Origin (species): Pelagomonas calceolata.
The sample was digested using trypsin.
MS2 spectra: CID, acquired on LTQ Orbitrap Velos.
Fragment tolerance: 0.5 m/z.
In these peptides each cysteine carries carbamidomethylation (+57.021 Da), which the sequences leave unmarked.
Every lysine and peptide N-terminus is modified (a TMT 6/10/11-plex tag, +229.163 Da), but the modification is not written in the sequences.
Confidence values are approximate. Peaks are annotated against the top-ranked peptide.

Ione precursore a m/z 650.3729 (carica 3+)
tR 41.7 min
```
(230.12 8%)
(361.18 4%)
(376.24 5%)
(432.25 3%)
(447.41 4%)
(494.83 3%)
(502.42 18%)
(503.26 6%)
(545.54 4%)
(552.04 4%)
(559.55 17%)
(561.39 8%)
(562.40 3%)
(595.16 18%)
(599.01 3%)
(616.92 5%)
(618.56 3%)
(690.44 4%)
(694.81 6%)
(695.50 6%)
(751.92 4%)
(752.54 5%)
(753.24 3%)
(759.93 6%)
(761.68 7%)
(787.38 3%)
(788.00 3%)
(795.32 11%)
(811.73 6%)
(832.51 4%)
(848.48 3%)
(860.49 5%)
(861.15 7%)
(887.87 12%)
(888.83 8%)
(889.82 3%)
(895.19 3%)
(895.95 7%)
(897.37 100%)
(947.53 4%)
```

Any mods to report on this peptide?
None.

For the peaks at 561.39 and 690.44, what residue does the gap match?
The gap is 129.05, which matches glutamate (E), residue mass 129.04.

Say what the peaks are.
mz,ion
376.24,y1 +K
447.41,y2 +A
561.39,y3 +N
690.44,y4 +E
832.51,y6 +AA
795.32,y11(2+)
361.18,b1 +M
432.25,b2 +A
559.55,b6(2+)
595.16,b7(2+) +A
751.92,b10(2+) +AEN
787.38,b11(2+) +A
562.40,y3 isotope

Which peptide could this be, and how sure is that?
MAAQKEAAENAK
Assignment confidence: almost certain
Alternative assignments: none found

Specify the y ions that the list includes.
y1, y2, y3, y4, y6 and y11.

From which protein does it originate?
Uncharacterized protein (PECAL_6P05980, A0A8J2X3H0), residues 840 to 851.

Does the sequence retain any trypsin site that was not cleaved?
The count is 1, after K5.

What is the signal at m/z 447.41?
Identity of m/z 447.41: y2 - the last 2 residues (AK), charge 1+.